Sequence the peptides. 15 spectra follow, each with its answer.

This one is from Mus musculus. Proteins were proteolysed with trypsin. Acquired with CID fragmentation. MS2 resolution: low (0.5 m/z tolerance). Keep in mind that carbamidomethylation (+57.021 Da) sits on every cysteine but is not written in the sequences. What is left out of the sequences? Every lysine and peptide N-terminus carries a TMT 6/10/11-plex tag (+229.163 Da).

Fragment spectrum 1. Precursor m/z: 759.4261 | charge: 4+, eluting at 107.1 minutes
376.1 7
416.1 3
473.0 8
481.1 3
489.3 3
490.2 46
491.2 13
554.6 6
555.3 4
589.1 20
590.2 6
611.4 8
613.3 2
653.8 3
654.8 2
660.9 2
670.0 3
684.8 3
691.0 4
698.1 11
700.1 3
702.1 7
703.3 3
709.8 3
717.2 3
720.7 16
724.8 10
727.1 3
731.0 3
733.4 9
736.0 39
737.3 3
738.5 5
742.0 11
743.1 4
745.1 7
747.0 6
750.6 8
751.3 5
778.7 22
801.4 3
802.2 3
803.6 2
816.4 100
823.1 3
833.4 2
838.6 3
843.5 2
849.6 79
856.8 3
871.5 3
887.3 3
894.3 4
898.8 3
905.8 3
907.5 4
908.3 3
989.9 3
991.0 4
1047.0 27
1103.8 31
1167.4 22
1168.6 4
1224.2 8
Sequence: INEIVYFLPFCHSELIQLVNK (90%)
PTMs: only the fixed ones; Molecular formula: C137[13C]8H226N30[15N]2O36S; Protein's organism: Mus musculus
Marked peaks: 376.1 -> y1, 490.2 -> y2, 491.2 -> y2 M+1, 589.1 -> y3, 590.2 -> y3 M+1, 724.8 -> b10-H2O²⁺ or b10-NH3²⁺, 733.4 -> b10²⁺, 907.5 -> y13²⁺, 989.9 -> b14²⁺, 1047.0 -> b15²⁺, 1167.4 -> b17²⁺ or y8-H2O

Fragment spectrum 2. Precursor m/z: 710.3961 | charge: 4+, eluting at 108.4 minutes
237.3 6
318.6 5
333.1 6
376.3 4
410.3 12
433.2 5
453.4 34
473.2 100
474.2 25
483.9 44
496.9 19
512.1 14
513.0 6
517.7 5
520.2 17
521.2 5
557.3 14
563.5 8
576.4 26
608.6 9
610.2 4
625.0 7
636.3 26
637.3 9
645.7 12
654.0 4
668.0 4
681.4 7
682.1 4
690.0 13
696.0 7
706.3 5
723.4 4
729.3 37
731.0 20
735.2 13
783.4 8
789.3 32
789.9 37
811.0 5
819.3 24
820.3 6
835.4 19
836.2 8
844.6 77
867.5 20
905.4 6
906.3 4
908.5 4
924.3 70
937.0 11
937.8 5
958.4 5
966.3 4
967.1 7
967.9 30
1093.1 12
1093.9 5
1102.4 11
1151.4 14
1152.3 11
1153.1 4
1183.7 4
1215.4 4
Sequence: NFTNLFGQPLVCLLSPTAYPK (99%)
PTMs: only the fixed ones; Molecular formula: C127[13C]8H210N28[15N]2O34S; Protein's organism: Mus musculus
Marked peaks: 318.6 -> y3²⁺, 376.3 -> y1, 410.3 -> b5²⁺, 453.4 -> y6²⁺, 473.2 -> y2, 474.2 -> y2 M+1, 483.9 -> b6²⁺, 496.9 -> y7²⁺, 512.1 -> b7²⁺, 576.4 -> b8²⁺, 636.3 -> y3, 637.3 -> y3 M+1, 690.0 -> y10²⁺, 706.3 -> b4, 731.0 -> b11²⁺, 811.0 -> b12²⁺, 819.3 -> b5, 820.3 -> b5 M+1, 835.4 -> y13-H2O²⁺, 844.6 -> y13²⁺, 867.5 -> b13²⁺, 905.4 -> y6, 906.3 -> y6 M+1, 908.5 -> y14²⁺, 924.3 -> b14²⁺, 937.0 -> y15²⁺, 958.4 -> b15-H2O²⁺, 966.3 -> b6, 967.9 -> b15²⁺, 1093.1 -> b18-H2O²⁺, 1102.4 -> b18²⁺, 1151.4 -> b8, 1152.3 -> b8 M+1, 1183.7 -> b19²⁺

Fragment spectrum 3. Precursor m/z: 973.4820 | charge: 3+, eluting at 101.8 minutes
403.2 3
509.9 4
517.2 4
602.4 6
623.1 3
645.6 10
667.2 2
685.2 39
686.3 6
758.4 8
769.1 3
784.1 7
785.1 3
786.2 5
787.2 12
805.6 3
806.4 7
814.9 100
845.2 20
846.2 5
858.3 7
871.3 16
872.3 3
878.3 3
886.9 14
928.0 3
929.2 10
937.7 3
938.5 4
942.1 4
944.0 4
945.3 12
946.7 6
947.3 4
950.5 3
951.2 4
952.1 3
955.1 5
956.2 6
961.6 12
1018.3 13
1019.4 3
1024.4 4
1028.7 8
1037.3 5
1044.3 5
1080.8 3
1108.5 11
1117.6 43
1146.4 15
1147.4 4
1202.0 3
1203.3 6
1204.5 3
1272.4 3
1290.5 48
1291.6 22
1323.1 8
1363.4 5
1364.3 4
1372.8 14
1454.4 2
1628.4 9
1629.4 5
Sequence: LSSQLLFQGSPPTCEAQCPANEVR (99%)
PTMs: only the fixed ones; Molecular formula: C121[13C]4H201N34[15N]O41S2; Protein's organism: Mus musculus
Marked peaks: 645.6 -> b10²⁺, 685.2 -> y6, 686.3 -> y6 M+1, 814.9 -> y14²⁺, 845.2 -> y7, 846.2 -> y7 M+1, 858.3 -> y15²⁺, 871.3 -> b6, 872.3 -> b6 M+1, 886.9 -> y16²⁺, 929.2 -> b15-H2O²⁺ or b15-NH3²⁺, 937.7 -> b15²⁺, 956.2 -> y8-NH3, 1018.3 -> b7, 1019.4 -> b7 M+1, 1024.4 -> y18²⁺, 1037.3 -> b17²⁺, 1044.3 -> y9, 1080.8 -> y19²⁺, 1108.5 -> b18-H2O²⁺, 1117.6 -> b18²⁺, 1146.4 -> b8, 1147.4 -> b8 M+1, 1203.3 -> b9, 1204.5 -> b9 M+1, 1290.5 -> b10, 1291.6 -> b10 M+1, 1323.1 -> b22²⁺, 1363.4 -> b23-H2O²⁺, 1372.8 -> b23²⁺, 1628.4 -> y14, 1629.4 -> y14 M+1

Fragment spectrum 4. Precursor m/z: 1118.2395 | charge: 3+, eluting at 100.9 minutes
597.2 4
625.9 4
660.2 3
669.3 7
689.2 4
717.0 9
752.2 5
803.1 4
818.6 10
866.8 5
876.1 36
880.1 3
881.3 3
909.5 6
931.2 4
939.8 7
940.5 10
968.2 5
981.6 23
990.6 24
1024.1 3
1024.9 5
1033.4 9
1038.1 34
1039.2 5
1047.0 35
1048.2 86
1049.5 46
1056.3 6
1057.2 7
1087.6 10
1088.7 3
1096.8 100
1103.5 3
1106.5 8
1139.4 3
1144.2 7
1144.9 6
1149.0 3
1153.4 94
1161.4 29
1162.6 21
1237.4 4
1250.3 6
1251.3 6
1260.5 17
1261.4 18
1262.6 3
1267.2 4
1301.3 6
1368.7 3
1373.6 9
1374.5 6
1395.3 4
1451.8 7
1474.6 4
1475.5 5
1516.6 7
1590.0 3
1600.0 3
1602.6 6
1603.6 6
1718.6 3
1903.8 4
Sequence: GTGMIGYFGHSLGQDQTIVLPAQGMIEFR (99%)
PTMs: only the fixed ones; Molecular formula: C147[13C]4H235N38[15N]O43S2; Protein's organism: Mus musculus
Marked peaks: 669.3 -> b11²⁺, 689.2 -> b5, 717.0 -> b12-H2O²⁺, 752.2 -> y6, 818.6 -> b14²⁺, 876.1 -> b15²⁺, 880.1 -> y7, 909.5 -> b7, 939.8 -> b16²⁺, 981.6 -> b17-H2O²⁺, 990.6 -> b17²⁺, 1047.0 -> b18²⁺, 1048.2 -> y9, 1056.3 -> b8, 1087.6 -> b19-H2O²⁺, 1096.8 -> b19²⁺, 1149.0 -> y21²⁺, 1153.4 -> b20²⁺, 1161.4 -> y10, 1250.3 -> b10, 1260.5 -> y11, 1301.3 -> b23²⁺, 1373.6 -> y12, 1374.5 -> y12 M+1, 1395.3 -> b25²⁺, 1451.8 -> b26²⁺, 1474.6 -> y13, 1602.6 -> y14, 1603.6 -> y14 M+1

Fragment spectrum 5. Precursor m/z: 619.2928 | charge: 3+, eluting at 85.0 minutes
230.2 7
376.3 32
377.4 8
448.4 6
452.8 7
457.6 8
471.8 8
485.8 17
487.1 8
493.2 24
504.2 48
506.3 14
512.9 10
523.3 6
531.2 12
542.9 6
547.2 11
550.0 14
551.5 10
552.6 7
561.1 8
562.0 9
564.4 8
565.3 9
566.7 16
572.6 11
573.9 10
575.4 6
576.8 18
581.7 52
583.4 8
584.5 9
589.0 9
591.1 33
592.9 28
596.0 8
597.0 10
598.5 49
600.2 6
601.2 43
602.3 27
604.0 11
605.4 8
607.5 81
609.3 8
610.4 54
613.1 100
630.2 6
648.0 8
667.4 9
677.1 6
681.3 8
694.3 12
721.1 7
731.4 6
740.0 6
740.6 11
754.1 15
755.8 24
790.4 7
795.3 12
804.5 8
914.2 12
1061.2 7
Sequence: YDVFCFTSNFNGR (99%)
PTMs: only the fixed ones; Molecular formula: C81[13C]4H119N20[15N]O24S; Protein's organism: Mus musculus
Marked peaks: 471.8 -> y8²⁺, 493.2 -> y4, 531.2 -> b6²⁺, 551.5 -> y9²⁺, 581.7 -> b7²⁺, 607.5 -> y5 or b3, 613.1 -> p-H2O³⁺, 694.3 -> y6, 755.8 -> b10²⁺, 795.3 -> y7, 914.2 -> b5

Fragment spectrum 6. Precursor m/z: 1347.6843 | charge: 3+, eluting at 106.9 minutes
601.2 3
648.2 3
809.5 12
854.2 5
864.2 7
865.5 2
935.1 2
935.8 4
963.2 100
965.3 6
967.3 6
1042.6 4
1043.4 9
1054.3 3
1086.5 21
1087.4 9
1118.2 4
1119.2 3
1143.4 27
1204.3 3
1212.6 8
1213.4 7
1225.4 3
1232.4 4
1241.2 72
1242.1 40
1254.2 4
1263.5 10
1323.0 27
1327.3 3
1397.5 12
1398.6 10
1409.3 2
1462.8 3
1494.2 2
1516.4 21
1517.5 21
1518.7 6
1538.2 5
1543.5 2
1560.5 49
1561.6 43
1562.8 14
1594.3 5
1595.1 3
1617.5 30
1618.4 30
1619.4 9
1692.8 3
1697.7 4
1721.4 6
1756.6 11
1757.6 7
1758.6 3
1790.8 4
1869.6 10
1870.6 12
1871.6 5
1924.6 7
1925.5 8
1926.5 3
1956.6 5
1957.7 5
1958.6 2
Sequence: SNGLGPVLSGNTAYPVISCPPITPDWGAQDVWSSLR (90%)
PTMs: only the fixed ones; Molecular formula: C178[13C]4H279N46[15N]O55S; Protein's organism: Mus musculus
Marked peaks: 601.2 -> b4, 648.2 -> y5, 809.5 -> y14²⁺, 854.2 -> b7, 963.2 -> y17²⁺, 967.3 -> b8, 1042.6 -> y18²⁺, 1054.3 -> b9, 1086.5 -> y19²⁺, 1118.2 -> y10, 1143.4 -> y20²⁺, 1212.6 -> b22²⁺, 1225.4 -> b11, 1241.2 -> y22²⁺, 1263.5 -> b23²⁺, 1323.0 -> y23²⁺, 1397.5 -> b13, 1398.6 -> b13 M+1, 1494.2 -> y27²⁺, 1516.4 -> y13, 1517.5 -> b28-H2O²⁺ or b28-NH3²⁺, 1543.5 -> b14-NH3, 1560.5 -> b14, 1561.6 -> b14 M+1, 1617.5 -> y14, 1618.4 -> y14 M+1, 1756.6 -> b16, 1757.6 -> b16 M+1, 1869.6 -> b17, 1870.6 -> b17 M+1

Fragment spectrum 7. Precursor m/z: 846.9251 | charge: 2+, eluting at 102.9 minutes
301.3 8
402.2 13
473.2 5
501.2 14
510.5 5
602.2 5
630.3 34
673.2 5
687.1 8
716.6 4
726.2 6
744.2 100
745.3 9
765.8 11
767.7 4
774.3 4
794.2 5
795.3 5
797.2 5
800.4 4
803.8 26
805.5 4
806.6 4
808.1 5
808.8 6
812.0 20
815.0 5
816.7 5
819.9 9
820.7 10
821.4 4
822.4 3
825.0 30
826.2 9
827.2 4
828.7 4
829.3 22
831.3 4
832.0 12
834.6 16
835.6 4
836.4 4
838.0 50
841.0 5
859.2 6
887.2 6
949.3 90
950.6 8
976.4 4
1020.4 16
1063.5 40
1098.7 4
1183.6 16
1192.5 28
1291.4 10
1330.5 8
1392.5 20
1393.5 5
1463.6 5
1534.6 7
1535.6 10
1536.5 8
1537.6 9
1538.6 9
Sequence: ATVEGFDAYFTSR (99%)
PTMs: only the fixed ones; Molecular formula: C74[13C]4H114N17[15N]O24; Protein's organism: Mus musculus
Marked peaks: 301.3 -> b1, 402.2 -> b2, 473.2 -> a3, 501.2 -> b3, 602.2 -> a4, 630.3 -> b4, 673.2 -> y5, 687.1 -> b5, 726.2 -> y6-H2O, 744.2 -> y6, 745.3 -> y6 M+1, 834.6 -> b6, 835.6 -> b6 M+1, 838.0 -> p-H2O²⁺, 859.2 -> y7, 949.3 -> b7, 1020.4 -> b8, 1063.5 -> y9, 1183.6 -> b9, 1192.5 -> y10, 1291.4 -> y11, 1330.5 -> b10, 1392.5 -> y12, 1393.5 -> y12 M+1

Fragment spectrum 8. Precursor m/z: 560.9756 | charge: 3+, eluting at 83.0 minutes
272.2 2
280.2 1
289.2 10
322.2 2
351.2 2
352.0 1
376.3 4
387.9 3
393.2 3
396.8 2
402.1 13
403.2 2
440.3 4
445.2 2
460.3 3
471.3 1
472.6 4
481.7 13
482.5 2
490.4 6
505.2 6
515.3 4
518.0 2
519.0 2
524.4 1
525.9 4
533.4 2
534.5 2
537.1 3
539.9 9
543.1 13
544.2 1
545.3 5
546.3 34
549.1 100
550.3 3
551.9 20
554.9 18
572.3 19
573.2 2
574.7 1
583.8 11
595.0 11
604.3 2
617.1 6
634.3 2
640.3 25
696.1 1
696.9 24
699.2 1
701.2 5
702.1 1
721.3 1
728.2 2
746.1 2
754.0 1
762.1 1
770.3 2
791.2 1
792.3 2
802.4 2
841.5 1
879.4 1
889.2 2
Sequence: QLYSASTEGLLNR (99%)
PTMs: only the fixed ones; Molecular formula: C70[13C]4H122N19[15N]O24; Protein's organism: Mus musculus
Marked peaks: 289.2 -> y2, 351.2 -> y6²⁺, 402.1 -> y3, 403.2 -> y3 M+1, 440.3 -> b6²⁺, 445.2 -> y8²⁺, 481.7 -> b7-H2O²⁺, 546.3 -> b8-H2O²⁺, 572.3 -> y5, 573.2 -> y5 M+1, 583.8 -> b9²⁺, 634.3 -> b3, 640.3 -> b10²⁺, 696.9 -> b11²⁺, 701.2 -> y6, 702.1 -> y6 M+1, 792.3 -> b5, 802.4 -> y7

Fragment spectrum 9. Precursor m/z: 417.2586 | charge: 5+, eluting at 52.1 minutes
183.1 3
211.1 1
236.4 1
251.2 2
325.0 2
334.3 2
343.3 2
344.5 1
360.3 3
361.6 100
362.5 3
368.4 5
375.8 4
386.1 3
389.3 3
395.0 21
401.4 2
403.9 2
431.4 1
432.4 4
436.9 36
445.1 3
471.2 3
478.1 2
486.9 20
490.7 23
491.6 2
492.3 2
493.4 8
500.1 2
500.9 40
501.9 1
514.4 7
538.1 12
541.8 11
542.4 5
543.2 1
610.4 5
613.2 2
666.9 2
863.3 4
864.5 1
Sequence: LQAAHLHPIAIFIRPR (99%)
PTMs: only the fixed ones; Molecular formula: C95[13C]4H161N28[15N]O20; Protein's organism: Mus musculus
Marked peaks: 361.6 -> y9³⁺, 375.8 -> b5²⁺, 401.4 -> y6²⁺, 432.4 -> b6²⁺, 436.9 -> y7²⁺, 445.1 -> y11³⁺, 471.2 -> b2, 490.7 -> y12³⁺, 493.4 -> y8²⁺, 500.9 -> b7²⁺, 538.1 -> y14³⁺, 541.8 -> y9²⁺, 542.4 -> b3, 610.4 -> y10²⁺, 666.9 -> y11²⁺, 863.3 -> b6, 864.5 -> b6 M+1

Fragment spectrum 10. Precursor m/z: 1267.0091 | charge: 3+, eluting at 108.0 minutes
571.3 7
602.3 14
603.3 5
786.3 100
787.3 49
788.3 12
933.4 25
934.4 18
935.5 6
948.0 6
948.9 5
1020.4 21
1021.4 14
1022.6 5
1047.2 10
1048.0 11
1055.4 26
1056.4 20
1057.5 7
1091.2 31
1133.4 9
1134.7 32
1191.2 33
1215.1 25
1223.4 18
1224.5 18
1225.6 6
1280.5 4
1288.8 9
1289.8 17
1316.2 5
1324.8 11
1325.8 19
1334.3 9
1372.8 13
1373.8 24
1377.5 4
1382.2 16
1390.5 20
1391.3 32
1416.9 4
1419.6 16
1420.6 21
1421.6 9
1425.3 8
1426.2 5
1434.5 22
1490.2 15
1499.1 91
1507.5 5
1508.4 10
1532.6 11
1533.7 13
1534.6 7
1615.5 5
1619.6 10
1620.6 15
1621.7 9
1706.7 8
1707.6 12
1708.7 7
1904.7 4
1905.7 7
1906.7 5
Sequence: ILDPNSGEPAPVLSSPTPTDLSTFLSFPSPEK (90%)
PTMs: only the fixed ones; Molecular formula: C167[13C]8H274N36[15N]2O55; Protein's organism: Mus musculus
Marked peaks: 571.3 -> b3, 602.3 -> y3, 603.3 -> y3 M+1, 786.3 -> y5, 787.3 -> y5 M+1, 933.4 -> y6, 934.4 -> y6 M+1, 948.0 -> y15²⁺, 1020.4 -> y7, 1021.4 -> y7 M+1, 1047.2 -> y17²⁺, 1055.4 -> b8, 1056.4 -> b8 M+1, 1133.4 -> y8, 1223.4 -> b10, 1224.5 -> b10 M+1, 1280.5 -> y9, 1288.8 -> y22²⁺, 1372.8 -> y24²⁺, 1390.5 -> b25²⁺, 1419.6 -> b12, 1532.6 -> b13, 1619.6 -> b14, 1706.7 -> b15

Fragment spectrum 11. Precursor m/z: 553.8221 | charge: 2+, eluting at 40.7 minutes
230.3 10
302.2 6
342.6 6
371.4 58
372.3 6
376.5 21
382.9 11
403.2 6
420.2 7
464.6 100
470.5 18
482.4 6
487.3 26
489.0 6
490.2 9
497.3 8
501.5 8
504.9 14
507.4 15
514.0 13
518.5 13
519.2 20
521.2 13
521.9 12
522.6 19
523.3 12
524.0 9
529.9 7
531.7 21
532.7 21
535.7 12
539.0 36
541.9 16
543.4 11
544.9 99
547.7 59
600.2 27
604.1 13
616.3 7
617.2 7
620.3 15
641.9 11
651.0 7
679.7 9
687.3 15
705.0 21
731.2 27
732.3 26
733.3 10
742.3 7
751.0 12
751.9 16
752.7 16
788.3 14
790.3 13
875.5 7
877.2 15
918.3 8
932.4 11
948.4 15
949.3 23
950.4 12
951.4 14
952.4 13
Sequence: SGLISTSGR (99%)
PTMs: only the fixed ones; Molecular formula: C43[13C]4H84N13[15N]O16; Protein's organism: Mus musculus
Marked peaks: 403.2 -> y4-NH3, 420.2 -> y4, 487.3 -> b3, 490.2 -> y5-NH3, 544.9 -> p-H2O²⁺, 600.2 -> b4, 620.3 -> y6, 687.3 -> b5, 788.3 -> b6, 790.3 -> y8, 875.5 -> b7, 932.4 -> b8

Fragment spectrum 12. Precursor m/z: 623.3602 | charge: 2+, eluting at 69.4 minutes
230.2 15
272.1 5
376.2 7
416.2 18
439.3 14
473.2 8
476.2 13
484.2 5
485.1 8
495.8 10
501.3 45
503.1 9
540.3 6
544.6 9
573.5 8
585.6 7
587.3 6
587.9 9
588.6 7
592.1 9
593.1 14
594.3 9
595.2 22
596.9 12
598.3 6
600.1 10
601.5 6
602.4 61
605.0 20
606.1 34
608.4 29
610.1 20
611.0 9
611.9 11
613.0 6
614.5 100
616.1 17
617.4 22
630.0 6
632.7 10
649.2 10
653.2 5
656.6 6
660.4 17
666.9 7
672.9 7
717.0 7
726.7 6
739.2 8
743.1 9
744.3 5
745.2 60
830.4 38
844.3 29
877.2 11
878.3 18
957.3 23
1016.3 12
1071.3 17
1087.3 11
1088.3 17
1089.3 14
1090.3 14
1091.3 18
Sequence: WSLEVLNR (99%)
PTMs: only the fixed ones; Molecular formula: C54[13C]4H93N14[15N]O15; Protein's organism: Mus musculus
Marked peaks: 272.1 -> y2-NH3, 416.2 -> b1, 484.2 -> y4-NH3, 485.1 -> b2-H2O, 501.3 -> y4, 503.1 -> b2, 598.3 -> b3-H2O, 614.5 -> p-H2O²⁺, 616.1 -> b3, 743.1 -> y6, 744.3 -> y6 M+1, 745.2 -> b4, 830.4 -> y7, 844.3 -> b5, 957.3 -> b6, 1071.3 -> b7

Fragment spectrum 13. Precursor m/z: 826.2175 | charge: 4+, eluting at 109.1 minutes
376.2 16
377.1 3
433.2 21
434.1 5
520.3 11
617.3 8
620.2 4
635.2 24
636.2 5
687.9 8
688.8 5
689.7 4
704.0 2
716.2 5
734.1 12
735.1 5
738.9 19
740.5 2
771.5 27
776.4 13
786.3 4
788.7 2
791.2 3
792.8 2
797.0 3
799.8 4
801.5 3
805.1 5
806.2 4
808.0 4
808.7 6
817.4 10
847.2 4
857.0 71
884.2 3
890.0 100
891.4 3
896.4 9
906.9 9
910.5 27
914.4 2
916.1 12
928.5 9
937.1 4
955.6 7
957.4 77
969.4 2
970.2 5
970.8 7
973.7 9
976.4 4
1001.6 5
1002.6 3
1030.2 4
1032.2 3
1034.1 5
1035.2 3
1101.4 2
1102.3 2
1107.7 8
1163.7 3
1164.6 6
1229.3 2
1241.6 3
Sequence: M[Oxidation]ANQFALYKPVTDLFLQLVDSGK (99%)
PTMs: oxidation on M1; Molecular formula: C144[13C]12H248N31[15N]3O41S; Protein's organism: Mus musculus
Marked peaks: 376.2 -> y1, 433.2 -> y2, 434.1 -> y2 M+1, 520.3 -> y3, 617.3 -> y4-H2O, 635.2 -> y4, 636.2 -> y4 M+1, 734.1 -> y5, 735.1 -> y5 M+1, 771.5 -> b9²⁺, 891.4 -> b6-NH3, 957.4 -> y7-H2O or b21³⁺, 1034.1 -> b14²⁺

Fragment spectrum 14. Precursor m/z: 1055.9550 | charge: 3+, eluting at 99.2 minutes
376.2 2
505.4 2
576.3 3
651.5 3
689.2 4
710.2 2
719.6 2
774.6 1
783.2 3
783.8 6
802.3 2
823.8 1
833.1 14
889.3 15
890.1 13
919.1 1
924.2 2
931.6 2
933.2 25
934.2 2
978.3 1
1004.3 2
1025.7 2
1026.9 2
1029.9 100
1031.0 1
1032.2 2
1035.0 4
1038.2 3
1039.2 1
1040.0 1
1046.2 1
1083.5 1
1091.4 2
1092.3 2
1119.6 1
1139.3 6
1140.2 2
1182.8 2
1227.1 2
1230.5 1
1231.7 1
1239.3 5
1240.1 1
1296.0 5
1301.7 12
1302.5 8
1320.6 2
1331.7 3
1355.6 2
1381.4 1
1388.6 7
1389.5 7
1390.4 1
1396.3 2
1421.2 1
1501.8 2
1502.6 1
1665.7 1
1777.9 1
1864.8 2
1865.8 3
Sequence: ILAGREPGITTVQVLSPLSDSILAEK (99%)
PTMs: only the fixed ones; Molecular formula: C136[13C]8H247N33[15N]2O43; Protein's organism: Mus musculus
Marked peaks: 505.4 -> y2, 576.3 -> y3, 651.5 -> y10²⁺, 689.2 -> y4, 719.6 -> b12²⁺, 783.8 -> b13²⁺, 833.1 -> b14²⁺, 889.3 -> y6 or b15²⁺, 933.2 -> b16²⁺, 1004.3 -> y7, 1029.9 -> b18-NH3²⁺, 1038.2 -> b18²⁺, 1139.3 -> b20²⁺, 1182.8 -> b21²⁺, 1239.3 -> b22²⁺, 1296.0 -> b23²⁺, 1301.7 -> y10, 1302.5 -> y10 M+1, 1331.7 -> b24²⁺, 1388.6 -> y11, 1389.5 -> y11 M+1, 1396.3 -> b25²⁺, 1777.9 -> b15

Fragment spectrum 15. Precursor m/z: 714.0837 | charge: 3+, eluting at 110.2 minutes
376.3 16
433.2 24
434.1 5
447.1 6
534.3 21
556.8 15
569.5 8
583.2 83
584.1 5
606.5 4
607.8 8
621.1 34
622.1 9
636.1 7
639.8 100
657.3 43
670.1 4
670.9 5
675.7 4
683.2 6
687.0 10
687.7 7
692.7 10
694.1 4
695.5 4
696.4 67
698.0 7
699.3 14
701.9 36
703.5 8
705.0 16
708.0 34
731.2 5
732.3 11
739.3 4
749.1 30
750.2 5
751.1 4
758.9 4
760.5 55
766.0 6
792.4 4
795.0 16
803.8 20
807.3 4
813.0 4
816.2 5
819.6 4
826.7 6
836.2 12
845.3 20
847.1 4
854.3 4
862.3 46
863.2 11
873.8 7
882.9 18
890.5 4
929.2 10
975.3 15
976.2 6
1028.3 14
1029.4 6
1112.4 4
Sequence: EEVASALVHILQSTGK (99%)
PTMs: only the fixed ones; Molecular formula: C89[13C]8H164N22[15N]2O29; Protein's organism: Mus musculus
Marked peaks: 376.3 -> y1, 433.2 -> y2, 434.1 -> y2 M+1, 534.3 -> y3, 556.8 -> y8²⁺, 583.2 -> b9²⁺, 621.1 -> y4, 622.1 -> y4 M+1, 639.8 -> b10²⁺, 696.4 -> b11²⁺, 708.0 -> p-H2O³⁺, 731.2 -> y5-H2O, 749.1 -> y5, 750.2 -> y5 M+1, 760.5 -> b12²⁺, 795.0 -> b13-H2O²⁺, 803.8 -> b13²⁺, 816.2 -> b6, 826.7 -> y14²⁺, 845.3 -> y6-NH3 or b14-H2O²⁺, 854.3 -> b14²⁺, 862.3 -> y6, 863.2 -> y6 M+1, 882.9 -> b15²⁺, 929.2 -> b7, 975.3 -> y7, 976.2 -> y7 M+1, 1028.3 -> b8, 1029.4 -> b8 M+1, 1112.4 -> y8